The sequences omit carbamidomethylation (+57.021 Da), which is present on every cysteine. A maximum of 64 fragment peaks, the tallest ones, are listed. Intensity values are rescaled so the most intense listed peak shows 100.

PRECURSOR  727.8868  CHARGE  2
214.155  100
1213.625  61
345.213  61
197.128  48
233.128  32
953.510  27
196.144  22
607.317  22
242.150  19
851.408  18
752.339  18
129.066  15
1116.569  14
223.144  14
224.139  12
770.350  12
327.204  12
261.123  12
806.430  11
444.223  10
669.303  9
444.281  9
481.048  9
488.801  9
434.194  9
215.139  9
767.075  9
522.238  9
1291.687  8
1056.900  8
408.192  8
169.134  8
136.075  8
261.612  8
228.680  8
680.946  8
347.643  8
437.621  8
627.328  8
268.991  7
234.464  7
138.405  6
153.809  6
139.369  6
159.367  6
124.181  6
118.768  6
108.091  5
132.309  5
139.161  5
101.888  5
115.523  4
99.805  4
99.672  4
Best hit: QIPYFNFTVPTK
Probability: 99%
Chemical formula: C71H103N15O18
Calculated monoisotopic mass: 1453.7606 Da
Precursor mass error: -1.0 ppm
Backbone bonds with an ion: 5 of 11
Measured neutral mass: 1453.759 Da
Order not fixed by the main ion series: Q1-I2, F5-T8, P10-K12
Assignments:
214.155  100 a2+
1213.625  61 y10+
345.213  61 y3+
197.128  48 int. VP
233.128  32 int. PY-CO
953.510  27 y8+
196.144  22 ?
607.317  22 y10++
242.150  19 b2+
851.408  18 ?
752.339  18 ?
129.066  15 ?
1116.569  14 y9+
223.144  14 ?
224.139  12 b2-H2O+
770.350  12 int. PYFNFT
327.204  12 y3-H2O+
261.123  12 int. PY
806.430  11 ?
444.223  10 ?
669.303  9 int. PYFNF
444.281  9 y4+
481.048  9 ?
488.801  9 ?
434.194  9 ?
215.139  9 ?
767.075  9 ?
522.238  9 ?
1291.687  8 ?
1056.900  8 ?
408.192  8 int. PYF
169.134  8 int. VP-CO
136.075  8 Imm-Y
261.612  8 ?
228.680  8 ?
680.946  8 ?
347.643  8 ?
437.621  8 ?
627.328  8 ?
268.991  7 ?
234.464  7 ?
138.405  6 ?
153.809  6 ?
139.369  6 ?
159.367  6 ?
124.181  6 ?
118.768  6 ?
108.091  5 ?
132.309  5 ?
139.161  5 ?
101.888  5 ?
115.523  4 ?
99.805  4 ?
99.672  4 ?

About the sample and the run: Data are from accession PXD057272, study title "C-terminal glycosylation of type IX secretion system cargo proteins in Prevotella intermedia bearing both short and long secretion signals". The biological material was derived from Prevotella intermedia ATCC 25611 = DSM 20706. Conditions of this sample: strain: ATCC 25611; medium: brain-heart infusion and tryptic soy broth with hemin, vitamin K and cysteine; time: 24 h growth. Digested with trypsin. The instrument was Orbitrap Fusion Lumos.